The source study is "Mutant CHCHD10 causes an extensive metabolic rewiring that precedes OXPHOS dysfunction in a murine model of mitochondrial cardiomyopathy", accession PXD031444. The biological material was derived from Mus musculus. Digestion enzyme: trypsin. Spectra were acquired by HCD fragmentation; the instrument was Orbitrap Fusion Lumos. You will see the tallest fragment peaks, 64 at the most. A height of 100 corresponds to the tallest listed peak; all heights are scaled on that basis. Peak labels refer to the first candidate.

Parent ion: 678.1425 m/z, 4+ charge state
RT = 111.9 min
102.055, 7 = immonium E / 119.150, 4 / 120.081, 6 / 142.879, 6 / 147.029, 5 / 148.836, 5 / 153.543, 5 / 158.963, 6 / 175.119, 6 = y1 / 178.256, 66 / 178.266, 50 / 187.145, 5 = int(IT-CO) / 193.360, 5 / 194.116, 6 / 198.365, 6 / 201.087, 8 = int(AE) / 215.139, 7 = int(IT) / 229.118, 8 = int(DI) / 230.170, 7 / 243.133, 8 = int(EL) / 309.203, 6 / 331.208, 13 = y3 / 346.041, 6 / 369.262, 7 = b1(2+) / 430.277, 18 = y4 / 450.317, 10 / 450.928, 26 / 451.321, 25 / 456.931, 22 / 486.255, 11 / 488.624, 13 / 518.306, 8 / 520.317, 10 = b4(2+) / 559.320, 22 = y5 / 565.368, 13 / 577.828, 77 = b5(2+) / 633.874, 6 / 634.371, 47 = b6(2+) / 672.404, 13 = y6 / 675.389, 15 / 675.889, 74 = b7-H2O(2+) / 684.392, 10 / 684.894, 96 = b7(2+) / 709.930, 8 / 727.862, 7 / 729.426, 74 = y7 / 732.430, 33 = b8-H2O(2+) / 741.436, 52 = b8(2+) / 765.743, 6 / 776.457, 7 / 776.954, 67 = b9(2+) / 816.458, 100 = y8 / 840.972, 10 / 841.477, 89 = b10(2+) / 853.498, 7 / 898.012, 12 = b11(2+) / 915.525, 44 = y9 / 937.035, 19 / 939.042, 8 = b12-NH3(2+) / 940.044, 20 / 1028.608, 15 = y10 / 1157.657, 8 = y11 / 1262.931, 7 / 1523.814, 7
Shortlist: {"[TMTpro]-K[TMTpro]AC[Carbamidomethyl]ADITLAELVSGLEVVGR": "very strong, 99%"}
PTMs: a TMTpro tag on the N-terminus, a TMTpro tag on K1 and carbamidomethylation on C3
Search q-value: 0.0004
Taxon: Mus musculus